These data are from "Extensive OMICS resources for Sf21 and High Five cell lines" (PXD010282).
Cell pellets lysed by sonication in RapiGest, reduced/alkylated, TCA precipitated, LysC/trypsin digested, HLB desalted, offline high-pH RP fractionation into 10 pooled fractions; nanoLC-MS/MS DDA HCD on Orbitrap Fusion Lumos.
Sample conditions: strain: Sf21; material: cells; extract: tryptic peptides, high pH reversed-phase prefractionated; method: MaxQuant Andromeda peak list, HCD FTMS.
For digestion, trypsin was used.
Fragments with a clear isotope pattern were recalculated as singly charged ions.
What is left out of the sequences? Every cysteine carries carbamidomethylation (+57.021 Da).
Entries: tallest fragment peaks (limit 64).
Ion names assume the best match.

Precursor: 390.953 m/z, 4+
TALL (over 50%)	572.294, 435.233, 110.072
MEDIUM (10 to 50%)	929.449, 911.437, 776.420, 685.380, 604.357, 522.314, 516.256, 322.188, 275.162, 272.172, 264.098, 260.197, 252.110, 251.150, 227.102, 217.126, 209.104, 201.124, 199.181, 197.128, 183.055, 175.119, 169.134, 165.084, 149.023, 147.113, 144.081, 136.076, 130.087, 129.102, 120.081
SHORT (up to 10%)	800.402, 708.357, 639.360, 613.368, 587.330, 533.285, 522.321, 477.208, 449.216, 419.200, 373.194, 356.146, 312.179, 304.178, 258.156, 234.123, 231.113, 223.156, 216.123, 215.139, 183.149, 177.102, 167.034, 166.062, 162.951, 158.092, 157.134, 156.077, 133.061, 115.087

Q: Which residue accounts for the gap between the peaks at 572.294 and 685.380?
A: The two peaks differ by 113.086; this matches leucine or isoleucine (L/I), residue mass 113.084.

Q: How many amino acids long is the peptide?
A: 13 amino acid residues.

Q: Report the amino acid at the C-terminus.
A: R = arginine.

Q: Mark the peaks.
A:
175.119  y1+
272.172  y2+
435.233  y3+
572.294  y4+
685.380  y5+
800.402  y6+
929.449  y7+
373.194  y12++++
322.188  b3+
533.285  b5+
158.092  y1-NH3+
911.437  y7-H2O+
304.178  b3-H2O+
419.200  b4-NH3+
516.256  b5-NH3+
157.134  a2+
169.134  int(PV-CO)
197.128  int(PV)
223.156  int(LH-CO)
251.150  int(LH)
252.110  int(HN)
110.072  H immonium
136.076  Y immonium

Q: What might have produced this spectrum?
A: ALHNPVEDLHYPR
Confidence in the match: 99%